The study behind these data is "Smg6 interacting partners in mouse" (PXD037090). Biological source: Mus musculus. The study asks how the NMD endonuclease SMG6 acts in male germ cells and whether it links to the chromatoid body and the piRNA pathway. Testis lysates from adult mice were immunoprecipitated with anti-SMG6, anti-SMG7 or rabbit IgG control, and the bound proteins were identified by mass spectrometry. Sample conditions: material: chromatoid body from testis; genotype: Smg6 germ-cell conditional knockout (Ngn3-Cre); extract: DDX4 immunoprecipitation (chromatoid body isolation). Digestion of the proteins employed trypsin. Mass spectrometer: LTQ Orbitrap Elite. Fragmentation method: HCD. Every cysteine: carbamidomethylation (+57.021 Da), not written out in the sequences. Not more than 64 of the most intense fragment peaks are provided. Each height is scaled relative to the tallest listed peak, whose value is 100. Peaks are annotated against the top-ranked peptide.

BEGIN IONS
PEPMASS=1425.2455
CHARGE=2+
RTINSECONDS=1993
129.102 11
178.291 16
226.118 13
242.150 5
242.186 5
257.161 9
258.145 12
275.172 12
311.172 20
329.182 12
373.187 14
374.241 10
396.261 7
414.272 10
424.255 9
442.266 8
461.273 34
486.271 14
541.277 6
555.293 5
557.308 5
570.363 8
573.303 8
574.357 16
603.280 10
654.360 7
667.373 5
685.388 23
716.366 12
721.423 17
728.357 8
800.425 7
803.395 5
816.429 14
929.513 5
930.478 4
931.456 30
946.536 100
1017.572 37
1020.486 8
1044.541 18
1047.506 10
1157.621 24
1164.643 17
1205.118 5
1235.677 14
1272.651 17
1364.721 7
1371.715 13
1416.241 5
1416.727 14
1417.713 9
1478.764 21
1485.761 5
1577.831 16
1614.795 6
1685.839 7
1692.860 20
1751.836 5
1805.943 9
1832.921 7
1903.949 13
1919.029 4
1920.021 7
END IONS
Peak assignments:
129.102  y(1)-H2O
226.118  int(PQ)
242.150  b(3)
242.186  int(LK)
257.161  y(2)-H2O
258.145  y(2)-NH3
275.172  y(2)
311.172  b(4)-H2O
329.182  b(4)
373.187  int(PQF)
374.241  y(3)
414.272  a(5)
424.255  b(5)-H2O
442.266  b(5)
461.273  y(4)
486.271  int(PQFL)
570.363  b(6)
573.303  int(PQFLS)
574.357  y(5)
667.373  b(7)-H2O
685.388  b(7)
721.423  y(6)
816.429  b(8)
929.513  y(8)-NH3
931.456  b(9)
946.536  y(8)
1017.572  y(9)
1044.541  b(10)
1157.621  b(11)
1164.643  y(10)
1235.677  y(11)
1272.651  b(12)
1364.721  y(12)
1371.715  b(13)
1416.241  precursor-H2O^2+
1416.727  precursor-NH3^2+
1478.764  y(13)
1485.761  b(14)
1577.831  y(14)
1614.795  b(15)
1685.839  b(16)
1692.860  y(15)
1805.943  y(16)
1832.921  b(17)
1903.949  b(18)
1919.029  y(17)
1920.021  y(17) isotope
Rank 1: AGLSLKDMDLIDVNEAFAPQFLSVQK (near certain, 99%)
PTMs: none | Precursor error: +2.9 ppm | Bond coverage: 21 of 25 | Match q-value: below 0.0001 | Protein: 3-ketoacyl-CoA thiolase, mitochondrial (Acaa2, Q8BWT1) | Protein positions: 307-332